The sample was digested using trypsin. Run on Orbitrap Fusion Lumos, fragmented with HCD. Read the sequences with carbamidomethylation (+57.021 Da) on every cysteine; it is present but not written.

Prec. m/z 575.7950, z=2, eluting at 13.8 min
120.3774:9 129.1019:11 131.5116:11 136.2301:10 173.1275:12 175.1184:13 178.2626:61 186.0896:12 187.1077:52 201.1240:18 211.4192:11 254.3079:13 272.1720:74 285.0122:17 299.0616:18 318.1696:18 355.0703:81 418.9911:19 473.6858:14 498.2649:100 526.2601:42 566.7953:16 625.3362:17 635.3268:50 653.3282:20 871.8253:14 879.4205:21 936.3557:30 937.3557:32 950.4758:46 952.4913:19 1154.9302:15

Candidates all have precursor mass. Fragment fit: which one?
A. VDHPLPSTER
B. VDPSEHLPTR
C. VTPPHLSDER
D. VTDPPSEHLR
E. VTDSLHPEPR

Best fit: E

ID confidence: 99%
Labelled peaks:
173.1275,a2
175.1184,y1
201.1240,b2
272.1720,y2
318.1696,y5++
498.2649,y4
526.2601,y9++
566.7953,precursor-H2O++
635.3268,y5
653.3282,b6
879.4205,b8
950.4758,y8